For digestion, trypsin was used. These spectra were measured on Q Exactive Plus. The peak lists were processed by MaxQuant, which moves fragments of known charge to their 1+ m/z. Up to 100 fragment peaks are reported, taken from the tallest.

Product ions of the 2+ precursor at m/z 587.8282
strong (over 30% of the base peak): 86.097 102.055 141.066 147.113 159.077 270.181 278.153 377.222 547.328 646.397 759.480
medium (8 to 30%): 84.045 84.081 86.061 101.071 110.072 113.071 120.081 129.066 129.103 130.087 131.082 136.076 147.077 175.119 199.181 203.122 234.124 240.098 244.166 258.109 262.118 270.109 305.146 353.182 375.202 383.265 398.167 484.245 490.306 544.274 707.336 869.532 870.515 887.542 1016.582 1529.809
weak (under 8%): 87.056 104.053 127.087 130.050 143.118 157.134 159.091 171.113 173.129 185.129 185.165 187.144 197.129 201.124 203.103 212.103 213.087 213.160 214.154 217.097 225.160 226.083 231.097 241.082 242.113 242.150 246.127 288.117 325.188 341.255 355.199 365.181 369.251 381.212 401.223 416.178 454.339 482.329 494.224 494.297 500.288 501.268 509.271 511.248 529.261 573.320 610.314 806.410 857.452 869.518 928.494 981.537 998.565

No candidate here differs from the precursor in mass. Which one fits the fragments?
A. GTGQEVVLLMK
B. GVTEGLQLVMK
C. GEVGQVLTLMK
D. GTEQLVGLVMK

D fits best.

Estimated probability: 0.99
Peaks accounted for:
y1+ +K: 147.113
y2+ +M: 278.153
y3+ +V: 377.222
y4+ +L: 490.306
y5+ +G: 547.328
y6+ +V: 646.397
y7+ +L: 759.480
y8+ +Q: 887.542
y9+ +E: 1016.582
b2+ +GT: 159.077
b3+ +E: 288.117
b4+ +Q: 416.178
b5+ +L: 529.261
y1-H2O+: 129.103
y1-NH3+: 130.087
y8-NH3+: 870.515
y9-H2O+: 998.565
b2-H2O+: 141.066
b3-H2O+: 270.109
b4-H2O+: 398.167
b5-H2O+: 511.248
a2+: 131.082
a5+: 501.268
internal-GL-CO: 143.118
internal-GL: 171.113
internal-LV-CO: 185.165
internal-TE-CO: 203.103
internal-TE-H2O: 213.087
internal-LV: 213.160
internal-QL-CO: 214.154
internal-TE: 231.097
internal-EQ-H2O: 240.098
internal-QL: 242.150
internal-EQ: 258.109
internal-LVG: 270.181
internal-VGLV: 369.251
internal-LVGL: 383.265
internal-GLVM: 401.223
imm. E-H2O: 84.045
imm. K-NH3: 84.081
imm. L/I: 86.097
imm. Q: 101.071
imm. E: 102.055
imm. M: 104.053